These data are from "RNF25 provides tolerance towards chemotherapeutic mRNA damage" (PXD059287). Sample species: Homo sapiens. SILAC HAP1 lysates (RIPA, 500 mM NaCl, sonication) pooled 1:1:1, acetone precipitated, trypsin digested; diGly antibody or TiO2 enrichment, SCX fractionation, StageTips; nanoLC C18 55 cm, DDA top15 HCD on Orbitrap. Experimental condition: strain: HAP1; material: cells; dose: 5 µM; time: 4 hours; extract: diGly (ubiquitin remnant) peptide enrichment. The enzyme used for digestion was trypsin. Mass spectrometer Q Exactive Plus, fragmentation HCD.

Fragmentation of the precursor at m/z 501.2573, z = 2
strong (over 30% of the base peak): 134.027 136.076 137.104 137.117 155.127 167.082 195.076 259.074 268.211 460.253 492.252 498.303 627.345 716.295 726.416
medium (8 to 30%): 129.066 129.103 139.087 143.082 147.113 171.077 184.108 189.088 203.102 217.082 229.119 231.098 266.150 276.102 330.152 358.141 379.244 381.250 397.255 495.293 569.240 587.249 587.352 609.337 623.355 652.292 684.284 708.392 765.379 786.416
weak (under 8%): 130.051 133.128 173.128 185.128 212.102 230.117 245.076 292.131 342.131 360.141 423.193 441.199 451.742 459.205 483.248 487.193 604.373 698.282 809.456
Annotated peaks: 137.117 [y(1)-H2O]; 155.127 [y(1)]; 203.102 [internal ET-CO]; 212.102 [b(2)-CH4SO]; 229.119 [internal VE]; 231.098 [internal ET]; 259.074 [b(2)-NH3]; 268.211 [y(2)]; 276.102 [b(2)]; 342.131 [internal ETE-H2O]; 358.141 [b(3)-NH3]; 360.141 [internal ETE]; 379.244 [y(3)-H2O]; 397.255 [y(3)]; 492.252 [precursor-H2O++]; 498.303 [y(4)]; 587.249 [b(5)-H2O]; 609.337 [y(5)-H2O]; 627.345 [y(5)]; 716.295 [b(6)-H2O]; 726.416 [y(6)]; 809.456 [y(7)-CH4SO]
Peptide candidates:
1. QM[+15.9949]VETELK[+8.0142] (99%)
Modifications: oxidation on M2 and a heavy SILAC label on K8 | Precursor error: +1.0 ppm | Share of listed intensity explained: 55% | Bonds covered: 6 of 7 | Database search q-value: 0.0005 | Protein: 14-3-3 protein epsilon (YWHAE, P62258) | Neutral mass: 1000.500 Da